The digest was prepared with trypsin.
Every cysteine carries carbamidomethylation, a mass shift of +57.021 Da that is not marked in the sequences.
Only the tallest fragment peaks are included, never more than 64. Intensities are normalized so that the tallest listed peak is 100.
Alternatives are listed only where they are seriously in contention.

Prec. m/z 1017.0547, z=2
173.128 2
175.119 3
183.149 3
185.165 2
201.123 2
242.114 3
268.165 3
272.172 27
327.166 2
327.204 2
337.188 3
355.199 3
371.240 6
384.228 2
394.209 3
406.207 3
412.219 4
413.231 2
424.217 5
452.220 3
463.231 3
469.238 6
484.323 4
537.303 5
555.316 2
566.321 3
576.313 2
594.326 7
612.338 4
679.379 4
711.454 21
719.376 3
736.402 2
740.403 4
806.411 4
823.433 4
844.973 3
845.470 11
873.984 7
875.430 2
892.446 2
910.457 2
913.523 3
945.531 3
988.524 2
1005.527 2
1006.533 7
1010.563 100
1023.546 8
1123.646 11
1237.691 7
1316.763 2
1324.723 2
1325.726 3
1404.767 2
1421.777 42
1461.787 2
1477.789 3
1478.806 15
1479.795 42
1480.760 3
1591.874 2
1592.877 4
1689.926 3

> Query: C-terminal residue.
Arginine, written R.

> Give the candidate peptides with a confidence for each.
* SLSGPLGPSNIPSN[+0.9840]GGLLVPR	almost certain

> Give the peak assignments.
173.128 [a2] | 175.119 [y1] | 201.123 [b2] | 242.114 [int SGP] | 268.165 [int GPL] | 272.172 [y2] | 327.166 [b4-18] | 355.199 [int LSGP] | 371.240 [y3] | 412.219 [int PSNI] | 424.217 [b5-18] | 484.323 [y4] | 537.303 [b6-18] | 555.316 [b6] | 594.326 [b7-18] | 612.338 [b7] | 711.454 [y7] | 844.973 [y17(2+)] | 892.446 [b10-18] | 910.457 [b10] | 1005.527 [b11-18] | 1006.533 [b11-17] | 1010.563 [y10] | 1023.546 [b11] | 1123.646 [y11] | 1237.691 [y12] | 1324.723 [y13] | 1325.726 [y13 isotope] | 1421.777 [y14] | 1461.787 [y15-17] | 1478.806 [y15] | 1591.874 [y16] | 1592.877 [y16 isotope]

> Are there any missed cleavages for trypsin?
No site was missed.

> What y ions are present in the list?
y1, y2, y3, y4, y7, y10, y11, y12, y13, y14, y15, y16 and y17.

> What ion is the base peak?
The peak at m/z 1010.563 is the ion y10, which here means the last 10 residues (PSNGGLLVPR), charge 1+.

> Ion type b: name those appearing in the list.
b2, b6, b7, b10 and b11.